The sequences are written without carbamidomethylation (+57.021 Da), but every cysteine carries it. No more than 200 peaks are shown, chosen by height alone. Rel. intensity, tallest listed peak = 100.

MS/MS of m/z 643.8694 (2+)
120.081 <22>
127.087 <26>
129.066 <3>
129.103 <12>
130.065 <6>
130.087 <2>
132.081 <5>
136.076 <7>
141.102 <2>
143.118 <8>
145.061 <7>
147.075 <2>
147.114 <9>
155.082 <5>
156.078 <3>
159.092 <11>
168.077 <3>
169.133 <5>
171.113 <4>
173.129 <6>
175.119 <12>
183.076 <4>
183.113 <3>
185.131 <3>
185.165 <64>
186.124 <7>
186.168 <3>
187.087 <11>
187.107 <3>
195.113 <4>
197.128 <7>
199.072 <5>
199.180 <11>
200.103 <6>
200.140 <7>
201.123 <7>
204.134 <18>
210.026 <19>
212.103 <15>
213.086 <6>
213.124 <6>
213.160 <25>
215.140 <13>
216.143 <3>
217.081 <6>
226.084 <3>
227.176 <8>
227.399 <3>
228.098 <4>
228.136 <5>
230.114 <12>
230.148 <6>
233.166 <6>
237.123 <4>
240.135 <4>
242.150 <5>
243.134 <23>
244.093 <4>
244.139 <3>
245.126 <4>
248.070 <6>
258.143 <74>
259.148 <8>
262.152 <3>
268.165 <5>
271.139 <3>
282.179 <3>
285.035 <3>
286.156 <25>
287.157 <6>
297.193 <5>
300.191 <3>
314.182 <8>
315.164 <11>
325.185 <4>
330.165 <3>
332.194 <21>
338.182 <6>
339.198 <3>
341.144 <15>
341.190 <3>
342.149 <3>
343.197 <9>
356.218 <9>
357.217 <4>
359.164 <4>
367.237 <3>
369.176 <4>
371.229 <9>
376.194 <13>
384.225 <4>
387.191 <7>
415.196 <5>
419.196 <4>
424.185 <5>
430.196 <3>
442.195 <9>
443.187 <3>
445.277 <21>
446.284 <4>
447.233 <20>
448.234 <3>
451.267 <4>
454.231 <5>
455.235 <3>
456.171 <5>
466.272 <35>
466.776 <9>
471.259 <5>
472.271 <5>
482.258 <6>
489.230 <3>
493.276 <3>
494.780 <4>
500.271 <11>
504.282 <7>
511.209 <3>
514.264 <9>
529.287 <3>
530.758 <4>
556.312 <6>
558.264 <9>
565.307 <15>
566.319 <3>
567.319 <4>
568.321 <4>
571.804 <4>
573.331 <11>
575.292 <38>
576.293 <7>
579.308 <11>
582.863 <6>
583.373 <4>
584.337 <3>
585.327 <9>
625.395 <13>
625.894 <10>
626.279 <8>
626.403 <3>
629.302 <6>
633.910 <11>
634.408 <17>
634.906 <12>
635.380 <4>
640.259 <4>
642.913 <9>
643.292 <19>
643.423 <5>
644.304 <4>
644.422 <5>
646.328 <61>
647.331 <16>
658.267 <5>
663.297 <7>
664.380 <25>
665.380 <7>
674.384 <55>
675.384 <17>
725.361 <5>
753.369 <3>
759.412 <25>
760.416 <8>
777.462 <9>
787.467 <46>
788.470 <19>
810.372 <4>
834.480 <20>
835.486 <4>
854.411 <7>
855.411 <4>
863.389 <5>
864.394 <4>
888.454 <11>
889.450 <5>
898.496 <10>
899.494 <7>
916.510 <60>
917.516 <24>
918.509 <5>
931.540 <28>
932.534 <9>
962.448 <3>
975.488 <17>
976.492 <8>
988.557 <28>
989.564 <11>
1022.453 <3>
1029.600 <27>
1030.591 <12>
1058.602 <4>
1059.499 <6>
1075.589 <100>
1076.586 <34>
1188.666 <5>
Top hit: SGLLEITQLQGK
Est. probability: 99%
Runners-up: none close
Formula: C56H99N15O19
Error: +0.1 ppm
Share of listed intensity explained: 27%
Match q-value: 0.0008
Protein match: Protein AsmA (asmA, P28249)
Protein positions: 368-379
Taxon: Escherichia coli
Observed mass: 1285.724 Da
Order not shown by the fragments: S1-G2
Fragment assignments: 147.114: y1 | 204.134: y2 | 332.194: y3 | 445.277: y4 | 573.331: y5 | 674.384: y6 | 787.467: y7 | 916.510: y8 | 1029.600: y9 | 145.061: b2 | 258.143: b3 | 371.229: b4 | 500.271: b5 | 129.103: y1-H2O | 130.087: y1-NH3 | 186.124: y2-H2O | 187.107: y2-NH3 | 314.182: y3-H2O | 315.164: y3-NH3 | 556.312: y5-NH3 | 898.496: y8-H2O | 240.135: b3-H2O | 482.258: b5-H2O | 230.148: a3 | 325.185: internal-ITQ-H2O | 343.197: internal-ITQ | 356.218: internal-LLE | 471.259: internal-TQLQ | 259.148: b3 M+1 | 446.284: y4 M+1 | 675.384: y6 M+1 | 788.470: y7 M+1 | 899.494: y8-H2O M+1 | 917.516: y8 M+1

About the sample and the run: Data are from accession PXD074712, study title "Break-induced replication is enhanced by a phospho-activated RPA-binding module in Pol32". The study covers Escherichia coli and Saccharomyces cerevisiae. Conditions of this sample: material: recombinant Trx-Pol32 RBM (aa 248-264) fusion protein expressed in E. coli; treatment: in vitro kinase reaction with TAP-tagged Cka2. The digestion used trypsin. Setup: Orbitrap Exploris 480, HCD.